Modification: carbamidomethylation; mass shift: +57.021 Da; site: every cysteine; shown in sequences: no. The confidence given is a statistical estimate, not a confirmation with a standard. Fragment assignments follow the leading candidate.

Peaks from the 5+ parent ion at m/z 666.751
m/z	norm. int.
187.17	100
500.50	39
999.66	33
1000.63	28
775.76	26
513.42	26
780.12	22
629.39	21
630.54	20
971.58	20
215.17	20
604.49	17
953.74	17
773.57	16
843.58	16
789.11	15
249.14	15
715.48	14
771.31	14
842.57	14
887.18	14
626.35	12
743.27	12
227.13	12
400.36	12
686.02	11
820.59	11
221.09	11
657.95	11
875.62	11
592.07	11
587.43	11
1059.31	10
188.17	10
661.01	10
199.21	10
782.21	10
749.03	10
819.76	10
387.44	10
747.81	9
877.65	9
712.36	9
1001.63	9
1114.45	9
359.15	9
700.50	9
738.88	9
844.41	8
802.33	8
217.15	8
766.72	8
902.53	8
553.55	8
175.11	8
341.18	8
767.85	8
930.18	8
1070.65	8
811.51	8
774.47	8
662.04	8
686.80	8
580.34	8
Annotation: 175.11 -> y_1, 400.36 -> y_3, 513.42 -> y_4, 626.35 -> y_5, 773.57 -> y_6, 387.44 -> y_6++, 902.53 -> y_7, 999.66 -> y_8, 500.50 -> y_8++, 1070.65 -> y_9, 604.49 -> y_10++, 661.01 -> y_11++, 843.58 -> y_14++, 1114.45 -> y_19++, 215.17 -> b_2, 187.17 -> a_2, 774.47 -> y_6 iso1
Top candidate: TLEETQTYHGKLNEDHLLHAPEFIIKPR [secure]
Mods: none
Calculated monoisotopic mass: 3328.7204 Da
Intensity explained: 39%
Bond coverage: 13 of 27
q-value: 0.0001
From protein: Myomesin-1 (Myom1, Q62234)
Protein's organism: Mus musculus
Neutral mass: 3328.719 Da
Residues whose order the peaks leave open: T1-L2, E3-H9, G10-E14, D15-L17, K26-P27

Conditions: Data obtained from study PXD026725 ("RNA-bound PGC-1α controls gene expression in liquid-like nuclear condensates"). The sample was taken from Mus musculus. Proteins were subjected to digestion with trypsin. Fragment m/z values are accurate only to about 0.5.